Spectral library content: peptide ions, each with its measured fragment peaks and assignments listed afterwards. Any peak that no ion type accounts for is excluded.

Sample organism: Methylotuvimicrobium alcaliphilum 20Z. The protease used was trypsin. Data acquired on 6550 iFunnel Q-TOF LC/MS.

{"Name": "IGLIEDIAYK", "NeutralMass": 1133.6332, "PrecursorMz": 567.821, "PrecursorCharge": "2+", "mz_array": [86.097, 143.117, 147.113, 171.112, 284.196, 300.154, 310.174, 482.771, 738.370, 851.449, 964.532, 1021.557], "intensity_array": [1000, 46, 40, 127, 110, 61, 33, 42, 109, 143, 61, 90], "label": ["L/I immonium", "a2", "y1", "b2", "b3", "internal-DIA", "y2", "y8^2", "y6", "y7", "y8", "y9"]}
How sure: 0.99

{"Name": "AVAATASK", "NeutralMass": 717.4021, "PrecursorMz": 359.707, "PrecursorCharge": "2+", "mz_array": [72.081, 143.118, 171.112, 242.149, 324.191, 406.231, 477.266, 548.304], "intensity_array": [91, 1000, 682, 45, 45, 91, 91, 819], "label": ["V immonium", "a2", "b2", "b3", "y7^2", "y4", "y5", "y6"]}
How sure: 0.99